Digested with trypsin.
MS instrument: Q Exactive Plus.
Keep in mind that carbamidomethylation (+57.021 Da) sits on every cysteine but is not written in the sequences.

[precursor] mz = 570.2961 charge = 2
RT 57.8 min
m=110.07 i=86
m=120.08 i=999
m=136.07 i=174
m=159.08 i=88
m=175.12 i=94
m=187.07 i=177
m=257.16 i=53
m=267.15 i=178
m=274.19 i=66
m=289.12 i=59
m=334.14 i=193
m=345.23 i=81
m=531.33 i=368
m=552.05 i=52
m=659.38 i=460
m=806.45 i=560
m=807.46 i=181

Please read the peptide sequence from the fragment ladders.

The precursor's neutral mass is 1138.578 Da, given m/z 570.2961 and charge 2+.

The y series goes from the C-terminus, and its starting value is water plus a proton (19.018):
y1 175.12: +156.10 = R
y2 274.19: +99.07 = V
y3 345.23: +71.04 = A
y5 531.33: +186.10 = a gap that fits S + V (order open)
y6 659.38: +128.05 = Q
y7 806.45: +147.07 = F
Final y -> MH+: 333.13 = a gap that fits F + W (order open)

Reading the b ions from the N-terminus, with a proton (1.007) as the start:
b(n) 187.07: +186.06 = a gap that fits W, or A + D, or E + G (order open)
b(n) 334.14: +147.07 = F

These singly charged ions give only part of the sequence: [186.06]FFQ[186.10]AVR.

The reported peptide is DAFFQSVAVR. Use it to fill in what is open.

DA accounts for the 186.06 gap (calc. 186.064).
SV accounts for the 186.10 gap (calc. 186.100).
The whole peptide comes to 1138.577 Da, against 1138.578 measured.

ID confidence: 99%
Matched peaks: 175.12 y1 +R; 274.19 y2 +V; 345.23 y3 +A; 531.33 y5 +SV; 659.38 y6 +Q; 806.45 y7 +F; 187.07 b2 +DA; 334.14 b3 +F; 257.16 y2-NH3; 159.08 a2; 120.08 Imm-F